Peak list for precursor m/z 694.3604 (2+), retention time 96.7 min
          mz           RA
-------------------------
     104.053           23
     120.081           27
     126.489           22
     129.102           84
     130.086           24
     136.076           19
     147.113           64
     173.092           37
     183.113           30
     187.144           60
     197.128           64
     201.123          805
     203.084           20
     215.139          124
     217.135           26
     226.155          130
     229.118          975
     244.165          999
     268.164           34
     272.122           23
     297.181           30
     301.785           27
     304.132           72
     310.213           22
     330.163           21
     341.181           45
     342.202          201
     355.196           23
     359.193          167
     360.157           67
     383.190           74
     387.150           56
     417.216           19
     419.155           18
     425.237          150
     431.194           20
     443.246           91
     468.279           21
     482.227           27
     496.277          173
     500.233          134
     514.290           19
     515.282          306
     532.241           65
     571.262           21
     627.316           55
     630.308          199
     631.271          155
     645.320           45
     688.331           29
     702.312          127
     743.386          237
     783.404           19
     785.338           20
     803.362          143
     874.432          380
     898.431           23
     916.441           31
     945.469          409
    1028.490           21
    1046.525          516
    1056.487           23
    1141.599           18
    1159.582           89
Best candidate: DLLTAMLDGVDPK
Reliability: secure
Alternatives: n/a
PTMs: none | Formula: C60H102N14O21S | Theoretical neutral mass: 1386.7065 Da | Precursor error: -0.2 ppm | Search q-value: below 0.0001 | Source protein: Bifunctional cytochrome P450/NADPH--P450 reductase (SMACR_07143, A0A8S8ZDS1) | Location: 240-252 | Neutral mass: 1386.706 Da | Order taken from the database: D1-L2, G9-V10
Explained peaks: 104.05 (immonium M), 129.10 (y1-H2O), 130.09 (y1-NH3), 147.11 (y1), 173.09 (internal-TA), 187.14 (internal-LT-CO), 197.13 (internal-LT-H2O), 201.12 (a2), 203.08 (internal-AM), 215.14 (internal-LT), 226.16 (y2-H2O), 229.12 (b2), 244.17 (y2), 272.12 (internal-DGV), 304.13 (internal-TAM), 341.18 (y3-H2O), 342.20 (b3), 359.19 (y3), 360.16 (internal-MLD), 387.15 (internal-DGVD), 417.22 (internal-LTAM), 425.24 (b4-H2O), 431.19 (internal-AMLD), 443.25 (b4), 496.28 (b5-H2O), 514.29 (b5), 515.28 (y5), 627.32 (b6-H2O), 630.31 (y6), 645.32 (b6), 743.39 (y7), 874.43 (y8), 945.47 (y9), 1046.53 (y10), 1141.60 (y11-H2O)

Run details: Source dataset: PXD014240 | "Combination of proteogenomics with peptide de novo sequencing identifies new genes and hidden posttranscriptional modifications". organism=Sordaria macrospora. Enzymatic digestion was performed using trypsin.